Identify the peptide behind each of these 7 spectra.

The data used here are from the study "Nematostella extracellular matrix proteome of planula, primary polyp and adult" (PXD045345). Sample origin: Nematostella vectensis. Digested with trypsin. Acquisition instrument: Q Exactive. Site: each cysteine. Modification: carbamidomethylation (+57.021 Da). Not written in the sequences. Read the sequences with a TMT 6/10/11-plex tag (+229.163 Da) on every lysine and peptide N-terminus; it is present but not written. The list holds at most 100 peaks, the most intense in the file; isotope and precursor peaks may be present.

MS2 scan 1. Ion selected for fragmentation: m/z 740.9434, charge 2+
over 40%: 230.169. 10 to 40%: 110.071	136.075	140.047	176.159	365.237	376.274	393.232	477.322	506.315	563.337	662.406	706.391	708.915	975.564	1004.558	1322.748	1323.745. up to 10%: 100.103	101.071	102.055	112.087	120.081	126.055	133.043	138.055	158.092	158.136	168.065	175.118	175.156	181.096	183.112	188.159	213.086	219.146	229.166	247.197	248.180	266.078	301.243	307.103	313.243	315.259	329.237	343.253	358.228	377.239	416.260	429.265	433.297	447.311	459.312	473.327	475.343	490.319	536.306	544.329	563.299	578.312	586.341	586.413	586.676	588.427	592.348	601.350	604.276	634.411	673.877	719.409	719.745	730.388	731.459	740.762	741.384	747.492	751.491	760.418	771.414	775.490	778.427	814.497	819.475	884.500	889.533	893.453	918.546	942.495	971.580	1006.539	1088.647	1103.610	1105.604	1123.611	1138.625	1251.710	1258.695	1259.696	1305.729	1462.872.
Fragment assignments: 376.274 (y1+ +K); 477.322 (y2+ +T); 592.348 (y3+ +D); 706.391 (y4+ +N); 819.475 (y5+ +I); 918.546 (y6+ +V); 975.564 (y7+ +G); 1088.647 (y8+ +I); 393.232 (b1+ +Y); 506.315 (b2+ +I); 563.337 (b3+ +G); 662.406 (b4+ +V); 775.490 (b5+ +I); 889.533 (b6+ +N); 1004.558 (b7+ +D); 1105.604 (b8+ +T); 459.312 (y2-H2O+); 365.237 (a1+); 634.411 (a4+); 747.492 (a5+); 136.075 (imm. Y); 230.169 (cleaved tag)
Plausible peptides:
#1 YIGVINDTK: 99%
Explained intensity: 49% | Residues whose order the peaks leave open: none

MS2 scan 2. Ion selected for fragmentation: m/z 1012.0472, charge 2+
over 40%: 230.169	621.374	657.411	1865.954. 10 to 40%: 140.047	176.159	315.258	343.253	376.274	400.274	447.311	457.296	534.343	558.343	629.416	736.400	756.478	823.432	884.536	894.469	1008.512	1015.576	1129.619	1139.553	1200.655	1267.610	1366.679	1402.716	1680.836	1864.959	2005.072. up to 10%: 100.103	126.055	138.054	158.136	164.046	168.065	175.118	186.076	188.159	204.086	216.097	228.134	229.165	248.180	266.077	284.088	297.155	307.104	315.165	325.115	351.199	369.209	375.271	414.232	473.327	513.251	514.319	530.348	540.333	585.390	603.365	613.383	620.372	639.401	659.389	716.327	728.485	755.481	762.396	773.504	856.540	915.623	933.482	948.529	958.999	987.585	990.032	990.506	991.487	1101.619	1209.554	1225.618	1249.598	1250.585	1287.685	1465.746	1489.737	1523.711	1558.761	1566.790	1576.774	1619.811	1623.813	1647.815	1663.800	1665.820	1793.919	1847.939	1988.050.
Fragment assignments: 376.274 (y1+ +K); 447.311 (y2+ +A); 534.343 (y3+ +S); 621.374 (y4+ +S); 736.400 (y5+ +D); 823.432 (y6+ +S); 894.469 (y7+ +A); 1008.512 (y8+ +N); 1139.553 (y9+ +M); 1267.610 (y10+ +Q); 1366.679 (y11+ +V); 1465.746 (y12+ +V); 1566.790 (y13+ +T); 1623.813 (y14+ +G); 1680.836 (y15+ +G); 343.253 (b1+ +L); 400.274 (b2+ +G); 457.296 (b3+ +G); 558.343 (b4+ +T); 657.411 (b5+ +V); 756.478 (b6+ +V); 884.536 (b7+ +Q); 1015.576 (b8+ +M); 1129.619 (b9+ +N); 1200.655 (b10+ +A); 1287.685 (b11+ +S); 1402.716 (b12+ +D); 1489.737 (b13+ +S); 1576.774 (b14+ +S); 1647.815 (b15+ +A); 603.365 (y4-H2O+); 990.506 (y8-H2O+); 991.487 (y8-NH3+); 1249.598 (y10-H2O+); 1250.585 (y10-NH3+); 1663.800 (y15-NH3+); 540.333 (b4-H2O+); 639.401 (b5-H2O+); 1558.761 (b14-H2O+); 315.258 (a1+); 530.348 (a4+); 629.416 (a5+); 728.485 (a6+); 856.540 (a7+); 987.585 (a8+); 1101.619 (a9+); 1619.811 (a15+); 216.097 (GGT internal); 228.134 (VQ internal); 315.165 (GGTV internal); 230.169 (cleaved tag)
Plausible peptides:
#1 LGGTVVQMNASDSSAK: 99%
Explained intensity: 76% | Residues whose order the peaks leave open: none

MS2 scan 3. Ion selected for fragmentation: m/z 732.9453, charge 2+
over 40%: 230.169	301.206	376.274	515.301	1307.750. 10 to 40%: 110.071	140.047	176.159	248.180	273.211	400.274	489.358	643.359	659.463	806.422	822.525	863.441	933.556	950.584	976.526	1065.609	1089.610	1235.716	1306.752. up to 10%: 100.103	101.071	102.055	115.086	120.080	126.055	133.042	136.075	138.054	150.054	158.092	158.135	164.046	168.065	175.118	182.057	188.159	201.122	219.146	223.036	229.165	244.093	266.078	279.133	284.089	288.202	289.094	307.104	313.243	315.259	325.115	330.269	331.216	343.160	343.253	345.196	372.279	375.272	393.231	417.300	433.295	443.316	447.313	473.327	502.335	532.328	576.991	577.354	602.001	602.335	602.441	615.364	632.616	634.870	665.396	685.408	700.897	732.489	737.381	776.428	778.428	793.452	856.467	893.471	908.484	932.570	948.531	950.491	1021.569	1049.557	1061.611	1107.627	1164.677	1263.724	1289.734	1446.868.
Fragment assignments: 376.274 (y1+ +K); 489.358 (y2+ +L); 602.441 (y3+ +L); 659.463 (y4+ +G); 822.525 (y5+ +Y); 950.584 (y6+ +Q); 1065.609 (y7+ +D); 1164.677 (y8+ +V); 301.206 (b1+ +A); 400.274 (b2+ +V); 515.301 (b3+ +D); 643.359 (b4+ +Q); 806.422 (b5+ +Y); 863.441 (b6+ +G); 976.526 (b7+ +L); 1089.610 (b8+ +L); 933.556 (y6-NH3+); 273.211 (a1+); 372.279 (a2+); 615.364 (a4+); 778.428 (a5+); 948.531 (a7+); 1061.611 (a8+); 244.093 (DQ internal); 343.160 (VDQ internal); 101.071 (imm. Q); 136.075 (imm. Y); 230.169 (cleaved tag)
Plausible peptides:
#1 AVDQYGLLK: 99%
Explained intensity: 59% | Residues whose order the peaks leave open: none

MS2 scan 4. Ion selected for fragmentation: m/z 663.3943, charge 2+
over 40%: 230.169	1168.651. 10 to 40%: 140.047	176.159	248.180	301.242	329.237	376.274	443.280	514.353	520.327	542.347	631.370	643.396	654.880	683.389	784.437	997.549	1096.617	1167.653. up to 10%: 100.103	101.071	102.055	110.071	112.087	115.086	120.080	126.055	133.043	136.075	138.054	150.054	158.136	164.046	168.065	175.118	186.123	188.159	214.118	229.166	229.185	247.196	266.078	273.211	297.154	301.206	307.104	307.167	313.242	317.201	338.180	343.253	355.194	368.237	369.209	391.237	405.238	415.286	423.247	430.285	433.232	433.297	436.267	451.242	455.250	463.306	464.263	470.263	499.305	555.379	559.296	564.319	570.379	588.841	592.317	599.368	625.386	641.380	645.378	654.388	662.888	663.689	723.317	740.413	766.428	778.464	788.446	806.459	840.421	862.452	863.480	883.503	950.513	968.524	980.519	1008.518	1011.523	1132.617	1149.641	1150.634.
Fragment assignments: 376.274 (y1+ +K); 463.306 (y2+ +S); 520.327 (y3+ +G); 683.389 (y4+ +Y); 784.437 (y5+ +T); 883.503 (y6+ +V); 997.549 (y7+ +N); 329.237 (b1+ +V); 443.280 (b2+ +N); 542.347 (b3+ +V); 643.396 (b4+ +T); 806.459 (b5+ +Y); 863.480 (b6+ +G); 950.513 (b7+ +S); 766.428 (y5-H2O+); 980.519 (y7-NH3+); 625.386 (b4-H2O+); 788.446 (b5-H2O+); 301.242 (a1+); 415.286 (a2+); 514.353 (a3+); 778.464 (a5+); 654.388 (precursor-H2O++); 654.880 (precursor-NH3++); 186.123 (NV-CO internal); 214.118 (NV internal); 136.075 (imm. Y); 230.169 (cleaved tag)
Plausible peptides:
#1 VNVTYGSK: 99%
Explained intensity: 54% | Residues whose order the peaks leave open: none

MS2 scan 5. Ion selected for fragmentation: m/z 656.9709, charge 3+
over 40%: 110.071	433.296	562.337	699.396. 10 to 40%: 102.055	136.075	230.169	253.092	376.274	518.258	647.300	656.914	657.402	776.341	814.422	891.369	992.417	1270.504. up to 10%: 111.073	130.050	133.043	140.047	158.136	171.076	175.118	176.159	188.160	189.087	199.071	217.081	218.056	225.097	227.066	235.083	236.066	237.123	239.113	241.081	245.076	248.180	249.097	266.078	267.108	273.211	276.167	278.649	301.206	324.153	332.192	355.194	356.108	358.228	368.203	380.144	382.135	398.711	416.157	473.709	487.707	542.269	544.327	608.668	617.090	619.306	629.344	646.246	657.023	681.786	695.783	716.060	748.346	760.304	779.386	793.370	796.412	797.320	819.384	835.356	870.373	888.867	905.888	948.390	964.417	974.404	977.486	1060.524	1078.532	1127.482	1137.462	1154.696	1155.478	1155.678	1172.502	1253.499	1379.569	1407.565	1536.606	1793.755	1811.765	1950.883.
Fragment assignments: 376.274 (y1+ +K); 433.296 (y2+ +G); 562.337 (y3+ +E); 699.396 (y4+ +H); 814.422 (y5+ +D); 977.486 (y6+ +Y); 1078.532 (y7+ +T); 301.206 (b1+ +A); 358.228 (b2+ +G); 518.258 (b3+ +C); 647.300 (b4+ +E); 776.341 (b5+ +E); 891.369 (b6+ +D); 992.417 (b7+ +T); 1155.478 (b8+ +Y); 1270.504 (b9+ +D); 1407.565 (b10+ +H); 1536.606 (b11+ +E); 797.320 (b12++ +G); 544.327 (y3-H2O+); 796.412 (y5-H2O+); 398.711 (y5-H2O++); 1060.524 (y7-H2O+); 974.404 (b7-H2O+); 1137.462 (b8-H2O+); 273.211 (a1+); 619.306 (a4+); 748.346 (a5+); 964.417 (a7+); 1127.482 (a8+); 1379.569 (a10+); 189.087 (DT-CO internal); 199.071 (DT-H2O internal); 217.081 (DT internal); 218.056 (GC internal); 225.097 (DH-CO internal); 227.066 (ED-H2O internal); 239.113 (HE-CO internal); 245.076 (ED internal); 249.097 (HE-H2O internal); 253.092 (DH internal); 267.108 (HE internal); 380.144 (DTY internal); 382.135 (DHE internal); 416.157 (YDH internal); 102.055 (imm. E); 110.071 (imm. H); 133.043 (imm. C(cam)); 136.075 (imm. Y); 230.169 (cleaved tag); 111.073 (imm. H isotope)
Plausible peptides:
#1 AGCEEDTYDHEGK: 99%
Explained intensity: 80% | Residues whose order the peaks leave open: none

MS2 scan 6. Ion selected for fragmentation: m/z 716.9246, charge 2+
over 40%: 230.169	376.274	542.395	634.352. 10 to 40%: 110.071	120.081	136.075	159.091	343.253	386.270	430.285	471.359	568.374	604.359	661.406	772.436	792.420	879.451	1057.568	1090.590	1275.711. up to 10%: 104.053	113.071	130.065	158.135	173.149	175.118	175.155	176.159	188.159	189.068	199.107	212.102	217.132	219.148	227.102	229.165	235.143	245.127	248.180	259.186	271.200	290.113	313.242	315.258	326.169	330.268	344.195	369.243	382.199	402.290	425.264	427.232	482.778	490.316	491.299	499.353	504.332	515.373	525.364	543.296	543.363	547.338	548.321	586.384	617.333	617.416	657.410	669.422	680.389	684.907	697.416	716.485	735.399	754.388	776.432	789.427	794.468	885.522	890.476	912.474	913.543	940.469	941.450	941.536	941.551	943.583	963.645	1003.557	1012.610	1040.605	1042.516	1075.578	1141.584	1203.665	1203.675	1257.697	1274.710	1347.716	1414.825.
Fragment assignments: 376.274 (y1+ +K); 491.299 (y2+ +D); 548.321 (y3+ +G); 661.406 (y4+ +L); 776.432 (y5+ +D); 890.476 (y6+ +N); 1003.557 (y7+ +L); 1090.590 (y8+ +S); 343.253 (b1+ +L); 430.285 (b2+ +S); 543.363 (b3+ +L); 657.410 (b4+ +N); 772.436 (b5+ +D); 885.522 (b6+ +L); 1057.568 (b8+ +GD); 315.258 (a1+); 402.290 (a2+); 515.373 (a3+); 230.169 (cleaved tag)
Plausible peptides:
#1 LSLNDLGDK: 99%
Explained intensity: 31% | Residues whose order the peaks leave open: none

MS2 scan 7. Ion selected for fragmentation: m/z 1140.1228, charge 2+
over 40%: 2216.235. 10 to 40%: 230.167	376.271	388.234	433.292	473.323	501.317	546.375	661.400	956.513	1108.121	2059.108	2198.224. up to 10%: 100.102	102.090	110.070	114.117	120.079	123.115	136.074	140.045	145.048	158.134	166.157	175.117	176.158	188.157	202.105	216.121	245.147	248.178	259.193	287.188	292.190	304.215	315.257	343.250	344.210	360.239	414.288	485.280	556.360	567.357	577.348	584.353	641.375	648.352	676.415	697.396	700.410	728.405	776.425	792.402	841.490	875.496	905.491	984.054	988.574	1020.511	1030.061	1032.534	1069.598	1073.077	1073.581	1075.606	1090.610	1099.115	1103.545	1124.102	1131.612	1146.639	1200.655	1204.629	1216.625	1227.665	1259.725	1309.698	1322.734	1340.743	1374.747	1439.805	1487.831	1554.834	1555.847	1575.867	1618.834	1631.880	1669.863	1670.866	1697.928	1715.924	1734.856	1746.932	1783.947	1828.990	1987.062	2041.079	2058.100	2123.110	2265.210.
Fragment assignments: 376.271 (y1+ +K); 433.292 (y2+ +G); 546.375 (y3+ +L); 661.400 (y4+ +D); 776.425 (y5+ +D); 875.496 (y6+ +V); 988.574 (y7+ +L); 1075.606 (y8+ +S); 1146.639 (y9+ +A); 1259.725 (y10+ +L); 1374.747 (y11+ +D); 1487.831 (y12+ +L); 1631.880 (y14+ +GS); 287.188 (b1+ +G); 388.234 (b2+ +T); 501.317 (b3+ +L); 648.352 (b4+ +M[Oxidation]); 792.402 (b6+ +GS); 905.491 (b7+ +L); 1020.511 (b8+ +D); 1204.629 (b10+ +LA); 1618.834 (b14+); 584.353 (b4-CH4SO+); 641.375 (b5-CH4SO+); 728.405 (b6-CH4SO+); 841.490 (b7-CH4SO+); 956.513 (b8-CH4SO+); 1069.598 (b9-CH4SO+); 1227.665 (b11-CH4SO+); 1340.743 (b12-CH4SO+); 1439.805 (b13-CH4SO+); 1554.834 (b14-CH4SO+); 1669.863 (b15-CH4SO+); 259.193 (a1+); 360.239 (a2+); 473.323 (a3+); 1108.121 (precursor-CH4SO++); 1131.612 (precursor-NH3++); 230.167 (cleaved tag)
Plausible peptides:
#1 GTLM[Oxidation]GSLDLASLVDDLGK: 99%
Explained intensity: 50% | Residues whose order the peaks leave open: G5-S6